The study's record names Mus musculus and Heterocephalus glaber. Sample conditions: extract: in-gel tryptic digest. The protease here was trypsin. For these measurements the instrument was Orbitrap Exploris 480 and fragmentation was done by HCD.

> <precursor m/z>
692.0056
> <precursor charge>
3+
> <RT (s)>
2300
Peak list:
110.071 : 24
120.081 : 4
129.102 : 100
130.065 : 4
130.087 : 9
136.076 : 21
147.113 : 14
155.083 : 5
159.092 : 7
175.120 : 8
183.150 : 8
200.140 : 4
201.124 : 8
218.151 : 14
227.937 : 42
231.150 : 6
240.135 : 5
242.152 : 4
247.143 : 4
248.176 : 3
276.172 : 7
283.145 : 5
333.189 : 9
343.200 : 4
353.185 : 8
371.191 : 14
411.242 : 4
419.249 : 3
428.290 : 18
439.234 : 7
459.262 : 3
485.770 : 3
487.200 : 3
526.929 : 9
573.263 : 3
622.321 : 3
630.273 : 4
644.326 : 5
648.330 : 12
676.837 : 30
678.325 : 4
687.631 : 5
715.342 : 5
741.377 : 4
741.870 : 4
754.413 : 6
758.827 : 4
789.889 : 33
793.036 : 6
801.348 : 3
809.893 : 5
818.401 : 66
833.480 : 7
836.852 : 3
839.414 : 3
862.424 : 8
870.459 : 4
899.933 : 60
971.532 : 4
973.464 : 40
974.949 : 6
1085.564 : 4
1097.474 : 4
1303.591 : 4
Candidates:
- KFYGPEGPYGVFAGRDASR - 90%
Mods: none | Calculated mass: 2073.0068 Da | Explained intensity: 44% | Cleavages seen: 8 of 18 | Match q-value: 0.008 | Neutral mass: 2072.995 Da | Order not shown by the fragments: P5-E6, P8-D16, A17-S18
Annotated peaks:
| m/z | ion |
|---|---|
| 120.081 | immonium F |
| 136.076 | immonium Y |
| 155.083 | internal GP |
| 175.120 | y1 |
| 247.143 | internal VF |
| 248.176 | a2 |
| 276.172 | b2 |
| 333.189 | y3 |
| 411.242 | a3 |
| 439.234 | b3 |
| 648.330 | y12++ |
| 676.837 | y13++ |
| 789.889 | y15++ |
| 809.893 | y16-NH3++ |
| 818.401 | y16++ |
| 862.424 | y8-NH3 |
| 899.933 | y17++ |
| 973.464 | y18++ |